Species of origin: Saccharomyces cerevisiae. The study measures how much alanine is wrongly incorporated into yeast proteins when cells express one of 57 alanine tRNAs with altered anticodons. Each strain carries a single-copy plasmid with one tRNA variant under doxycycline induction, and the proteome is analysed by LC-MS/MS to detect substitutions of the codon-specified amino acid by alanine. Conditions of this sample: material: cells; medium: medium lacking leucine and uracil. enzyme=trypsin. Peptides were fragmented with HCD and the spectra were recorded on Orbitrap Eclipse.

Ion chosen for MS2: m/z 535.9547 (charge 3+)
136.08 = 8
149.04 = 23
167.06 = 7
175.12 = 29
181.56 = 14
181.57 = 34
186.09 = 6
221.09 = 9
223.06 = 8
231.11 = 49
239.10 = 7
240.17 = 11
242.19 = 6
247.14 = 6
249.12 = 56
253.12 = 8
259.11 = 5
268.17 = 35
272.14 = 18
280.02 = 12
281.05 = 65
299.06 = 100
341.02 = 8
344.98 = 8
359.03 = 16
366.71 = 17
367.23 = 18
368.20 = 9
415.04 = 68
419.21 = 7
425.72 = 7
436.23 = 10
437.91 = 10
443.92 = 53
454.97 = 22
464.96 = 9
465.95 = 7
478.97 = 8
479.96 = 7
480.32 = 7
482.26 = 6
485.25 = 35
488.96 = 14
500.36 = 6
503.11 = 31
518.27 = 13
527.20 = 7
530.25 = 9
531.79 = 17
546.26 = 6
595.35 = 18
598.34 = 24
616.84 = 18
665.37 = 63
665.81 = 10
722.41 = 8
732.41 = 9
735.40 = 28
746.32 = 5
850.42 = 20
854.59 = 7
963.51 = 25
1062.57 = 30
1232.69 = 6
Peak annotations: 175.12 = y1, 485.25 = y3, 598.34 = y4, 735.40 = y5, 368.20 = y5(2+), 850.42 = y6, 425.72 = y6(2+), 963.51 = y7, 482.26 = y7(2+), 1062.57 = y8, 531.79 = y8(2+), 1232.69 = y9, 616.84 = y9(2+), 665.37 = y10(2+), 443.92 = y10(3+), 436.23 = b7(2+), 259.11 = b2-H2O, 249.12 = a2, 367.23 = internal PK[Acetyl]V, 480.32 = internal PK[Acetyl]VI, 595.35 = internal PK[Acetyl]VID, 732.41 = internal PK[Acetyl]VIDH, 136.08 = Y immonium
Proposed peptide: EFPK[Acetyl]VIDHLFYR
Probability correct: 0.99
Theoretical neutral mass: 1604.8351 Da | Precursor error: +4.5 ppm | Matched intensity: 41% | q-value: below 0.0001 | Neutral mass: 1604.842 Da